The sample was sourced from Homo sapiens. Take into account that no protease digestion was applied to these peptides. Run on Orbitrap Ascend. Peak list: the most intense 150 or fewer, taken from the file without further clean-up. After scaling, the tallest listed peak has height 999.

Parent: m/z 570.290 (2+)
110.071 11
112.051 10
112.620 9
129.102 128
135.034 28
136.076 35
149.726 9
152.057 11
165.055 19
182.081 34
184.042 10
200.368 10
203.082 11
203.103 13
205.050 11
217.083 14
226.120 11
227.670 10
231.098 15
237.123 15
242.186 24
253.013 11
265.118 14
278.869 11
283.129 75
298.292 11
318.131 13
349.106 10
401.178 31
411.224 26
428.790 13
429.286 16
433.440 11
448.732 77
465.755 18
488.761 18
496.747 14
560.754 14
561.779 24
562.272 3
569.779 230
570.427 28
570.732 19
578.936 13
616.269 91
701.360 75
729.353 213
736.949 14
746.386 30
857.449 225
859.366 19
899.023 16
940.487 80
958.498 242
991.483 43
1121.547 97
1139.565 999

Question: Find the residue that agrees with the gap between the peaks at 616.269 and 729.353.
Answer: That is a gap of 113.084, so it matches leucine or isoleucine (L/I) (residue mass 113.084).

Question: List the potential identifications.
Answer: REDSQLKTY, probability 0.99

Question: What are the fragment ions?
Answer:
136.076,imm Y
182.081,y1
265.118,y2-H2O
283.129,y2
401.178,b3
411.224,y3
561.779,parent-NH3++
616.269,b5
701.360,a6
729.353,b6
857.449,b7
940.487,b8-H2O
958.498,b8
1139.565,parent

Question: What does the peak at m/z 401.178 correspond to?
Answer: Ion b3 is the peak at m/z 401.178: the first 3 residues (RED), charge 1+.

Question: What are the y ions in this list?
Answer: y1, y2 and y3.

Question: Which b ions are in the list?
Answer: b3, b5, b6, b7 and b8.